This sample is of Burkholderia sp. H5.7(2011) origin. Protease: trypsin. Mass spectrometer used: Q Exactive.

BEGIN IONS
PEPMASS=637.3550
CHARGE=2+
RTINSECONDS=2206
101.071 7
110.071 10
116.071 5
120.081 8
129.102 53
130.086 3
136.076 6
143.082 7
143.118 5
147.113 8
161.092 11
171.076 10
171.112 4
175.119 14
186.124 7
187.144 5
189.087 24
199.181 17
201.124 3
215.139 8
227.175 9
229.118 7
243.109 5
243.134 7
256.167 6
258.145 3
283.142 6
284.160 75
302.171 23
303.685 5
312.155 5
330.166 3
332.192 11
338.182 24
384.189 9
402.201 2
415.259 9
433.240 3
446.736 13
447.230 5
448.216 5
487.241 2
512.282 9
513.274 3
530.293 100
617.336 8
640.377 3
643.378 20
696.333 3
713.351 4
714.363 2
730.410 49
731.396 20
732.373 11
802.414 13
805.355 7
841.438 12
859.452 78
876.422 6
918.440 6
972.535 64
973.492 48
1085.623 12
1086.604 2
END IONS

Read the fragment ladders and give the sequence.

Precursor m/z 637.3550 at 2+ works out to 1272.695 Da neutral mass.

y series (read from the C-terminus; start 19.018, water plus a proton):
y1 147.113: +128.095 = K
y3 332.192: +185.079 = a gap consistent with A + N, or G + Q
y4 433.240: +101.048 = T
y5 530.293: +97.053 = P
y6 643.378: +113.085 = L/I
y7 730.410: +87.032 = S
y8 859.452: +129.042 = E
y9 972.535: +113.083 = L/I
y10 1085.623: +113.088 = L/I
From the final y ion to the full peptide (MH+): 188.08 = a gap consistent with G + M, or S + T

b ladder from the N-terminus, baseline proton = 1.007:
b2 189.087: +188.080 = a gap consistent with G + M, or S + T
b3 302.171: +113.084 = L/I
b4 415.259: +113.088 = L/I

That gives <188.080>LLESLPT<185.079>K; these steps do not settle the rest. Leu and Ile weigh the same, so both are written L.

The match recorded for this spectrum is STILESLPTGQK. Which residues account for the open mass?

188.080 = ST (calculated 188.080)
185.079 = GQ (calculated 185.080)
Peptide mass: 1272.693 Da (calculated).

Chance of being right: 99%
Assigned peaks: 530.293 = y5; 859.452 = y8; 284.160 = b3-18; 972.535 = y9; 129.102 = y1-18; 730.410 = y7; 189.087 = b2; 302.171 = b3; 643.378 = y6; 199.181 = internal IL-28; 841.438 = y8-18; 1085.623 = y10; 161.092 = a2; 332.192 = y3; 171.076 = b2-18; 227.175 = internal IL; 512.282 = y5-18; 415.259 = b4; 384.189 = internal PTGQ; 215.139 = internal TI; 147.113 = y1; 243.134 = internal LE; 101.071 = Q immonium; 312.155 = internal LES-18; 187.144 = internal TI-28; 130.086 = y1-17; 330.166 = internal LES; 258.145 = y2-17; 433.240 = y4; 201.124 = internal SL